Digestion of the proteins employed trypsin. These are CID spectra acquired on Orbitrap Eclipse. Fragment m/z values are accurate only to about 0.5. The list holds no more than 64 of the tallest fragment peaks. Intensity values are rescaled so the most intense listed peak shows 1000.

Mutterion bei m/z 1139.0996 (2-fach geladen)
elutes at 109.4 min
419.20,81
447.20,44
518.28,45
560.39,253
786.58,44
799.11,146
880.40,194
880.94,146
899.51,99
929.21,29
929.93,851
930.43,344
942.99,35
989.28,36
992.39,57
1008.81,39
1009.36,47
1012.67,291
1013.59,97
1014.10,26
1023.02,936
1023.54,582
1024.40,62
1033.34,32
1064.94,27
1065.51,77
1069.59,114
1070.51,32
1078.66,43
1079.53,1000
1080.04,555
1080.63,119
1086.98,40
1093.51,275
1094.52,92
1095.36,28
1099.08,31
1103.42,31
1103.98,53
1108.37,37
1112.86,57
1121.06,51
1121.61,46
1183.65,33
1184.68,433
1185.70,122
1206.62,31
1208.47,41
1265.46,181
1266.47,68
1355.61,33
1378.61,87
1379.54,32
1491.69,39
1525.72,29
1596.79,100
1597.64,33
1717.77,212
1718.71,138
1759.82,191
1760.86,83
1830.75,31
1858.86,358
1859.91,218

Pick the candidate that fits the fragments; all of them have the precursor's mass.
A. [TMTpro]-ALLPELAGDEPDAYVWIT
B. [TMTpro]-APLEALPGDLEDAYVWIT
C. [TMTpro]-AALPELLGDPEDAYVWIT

C, namely [TMTpro]-AALPELLGDPEDAYVWIT.

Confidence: 99%
Explained peaks: y3 or a2 at 419.20; b2 at 447.20; y4 at 518.28; b3 at 560.39; b5 at 786.58; b6 at 899.51; b7 at 1012.67; b7 M+1 at 1013.59; b8 at 1069.59; b8 M+1 at 1070.51; y9 at 1093.51; y9 M+1 at 1094.52; b9 at 1184.68; b9 M+1 at 1185.70; y10 at 1208.47; y11 at 1265.46; y11 M+1 at 1266.47; y12 at 1378.61; y12 M+1 at 1379.54; y13 at 1491.69; b12 at 1525.72; b13 at 1596.79; b13 M+1 at 1597.64; y15 at 1717.77; y15 M+1 at 1718.71; b14 at 1759.82; b14 M+1 at 1760.86; b15 at 1858.86; b15 M+1 at 1859.91